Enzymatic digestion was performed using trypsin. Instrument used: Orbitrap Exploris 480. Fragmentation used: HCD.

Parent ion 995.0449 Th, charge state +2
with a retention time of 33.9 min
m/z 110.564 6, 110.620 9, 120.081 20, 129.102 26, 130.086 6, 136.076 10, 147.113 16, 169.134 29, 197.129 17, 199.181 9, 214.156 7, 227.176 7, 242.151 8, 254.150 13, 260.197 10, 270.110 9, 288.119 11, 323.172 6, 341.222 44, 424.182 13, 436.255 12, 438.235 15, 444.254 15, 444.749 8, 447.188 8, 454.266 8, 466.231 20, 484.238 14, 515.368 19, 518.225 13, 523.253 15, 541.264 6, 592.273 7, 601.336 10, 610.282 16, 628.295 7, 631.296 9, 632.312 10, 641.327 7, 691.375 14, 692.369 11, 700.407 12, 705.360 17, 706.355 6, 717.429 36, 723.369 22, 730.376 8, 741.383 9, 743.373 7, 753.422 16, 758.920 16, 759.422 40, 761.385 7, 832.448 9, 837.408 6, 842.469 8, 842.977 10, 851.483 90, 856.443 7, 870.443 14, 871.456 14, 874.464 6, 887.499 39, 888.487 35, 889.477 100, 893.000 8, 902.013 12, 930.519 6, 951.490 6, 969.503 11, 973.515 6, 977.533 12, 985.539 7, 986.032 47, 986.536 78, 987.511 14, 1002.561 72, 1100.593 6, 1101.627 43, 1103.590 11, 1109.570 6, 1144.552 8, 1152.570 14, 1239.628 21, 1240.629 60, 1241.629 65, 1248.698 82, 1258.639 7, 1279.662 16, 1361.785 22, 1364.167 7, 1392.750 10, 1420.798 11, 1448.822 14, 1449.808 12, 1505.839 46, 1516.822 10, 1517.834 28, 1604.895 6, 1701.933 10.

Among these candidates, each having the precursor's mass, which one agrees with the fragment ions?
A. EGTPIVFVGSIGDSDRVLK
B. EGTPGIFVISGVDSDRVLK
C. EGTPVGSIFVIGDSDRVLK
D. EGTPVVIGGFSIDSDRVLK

C; EGTPVGSIFVIGDSDRVLK. Matching b and y ions: 16 for A, 11 for B, 24 for C and 14 for D.

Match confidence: 99%
What each peak is:
120.08 imm F
129.10 y1-H2O
130.09 y1-NH3
147.11 y1
169.13 internal PV-CO
197.13 internal PV
254.15 internal PVG
260.20 y2
270.11 b3-H2O
288.12 b3
454.27 internal PVGSI
466.23 b5-H2O
484.24 b5
515.37 y4
523.25 b6-H2O
541.26 b6
601.34 internal PVGSIF
610.28 b7-H2O
628.30 b7
700.41 y6-NH3
717.43 y6
723.37 b8-H2O
741.38 b8
753.42 y14^2+
832.45 y7
842.47 y16-H2O^2+
842.98 y16-NH3^2+
851.48 y16^2+
856.44 b17-H2O^2+
870.44 b9-H2O
871.46 y8-H2O
889.48 y8
893.00 y17-H2O^2+
902.01 y17^2+
930.52 y18^2+
969.50 b10-H2O
985.54 y9-NH3
986.03 prec-H2O^2+
986.54 prec-NH3^2+
987.51 b10
1002.56 y9
1100.59 b11
1101.63 y10
1248.70 y11
1361.79 y12
1448.82 y13
1505.84 y14
1604.90 y15